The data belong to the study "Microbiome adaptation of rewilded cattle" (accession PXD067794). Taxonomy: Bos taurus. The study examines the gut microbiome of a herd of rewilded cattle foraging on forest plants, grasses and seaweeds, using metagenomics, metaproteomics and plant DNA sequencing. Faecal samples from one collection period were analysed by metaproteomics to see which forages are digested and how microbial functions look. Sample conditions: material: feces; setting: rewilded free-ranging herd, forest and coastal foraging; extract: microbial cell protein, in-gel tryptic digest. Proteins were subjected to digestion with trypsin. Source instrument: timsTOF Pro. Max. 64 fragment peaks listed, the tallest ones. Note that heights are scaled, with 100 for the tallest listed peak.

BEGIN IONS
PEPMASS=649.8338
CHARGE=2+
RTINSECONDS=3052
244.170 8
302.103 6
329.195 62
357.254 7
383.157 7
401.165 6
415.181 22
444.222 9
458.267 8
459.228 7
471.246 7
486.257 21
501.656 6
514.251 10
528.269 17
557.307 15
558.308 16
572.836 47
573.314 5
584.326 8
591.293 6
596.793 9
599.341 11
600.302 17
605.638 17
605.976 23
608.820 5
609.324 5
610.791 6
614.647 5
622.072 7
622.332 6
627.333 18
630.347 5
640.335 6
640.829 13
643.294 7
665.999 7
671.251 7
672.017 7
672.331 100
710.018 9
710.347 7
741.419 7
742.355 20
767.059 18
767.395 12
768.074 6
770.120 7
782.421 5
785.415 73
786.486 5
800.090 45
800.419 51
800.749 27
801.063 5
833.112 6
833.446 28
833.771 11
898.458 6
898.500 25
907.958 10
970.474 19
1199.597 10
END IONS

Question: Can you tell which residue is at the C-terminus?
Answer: The residue is arginine (R).

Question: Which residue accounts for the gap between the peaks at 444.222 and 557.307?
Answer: Observed difference: 113.085. Matching residue: leucine or isoleucine (L/I). Residue mass: 113.084.

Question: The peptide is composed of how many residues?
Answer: Peptide length = 12 residues.

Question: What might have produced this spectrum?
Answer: VN(+0.98)GELLDLDPGR
Conf.: 98%
Could also be: n/a

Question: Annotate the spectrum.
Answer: [(329.195, "y(3)"), (444.222, "y(4)"), (557.307, "y(5)"), (672.331, "y(6)"), (785.415, "y(7)"), (898.500, "y(8)"), (1199.597, "y(11)"), (600.302, "y(11)++"), (401.165, "b(4)"), (514.251, "b(5)"), (627.333, "b(6)"), (742.355, "b(7)"), (970.474, "b(9)"), (767.395, "y(7)-H2O"), (591.293, "y(11)-H2O++"), (383.157, "b(4)-H2O"), (609.324, "b(6)-H2O"), (486.257, "a(5)"), (599.341, "a(6)"), (640.829, "p-H2O++"), (415.181, "int. N(+0.98)GEL"), (471.246, "int. ELLD")]

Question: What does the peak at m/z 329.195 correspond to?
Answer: Assignment for m/z 329.195: y(3), i.e. the last 3 residues (PGR), charge 1+.

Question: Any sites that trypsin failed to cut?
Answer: None were missed.

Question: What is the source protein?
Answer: Epithelial cell adhesion molecule (EPCAM, Q3T0L5), residues 235 to 246.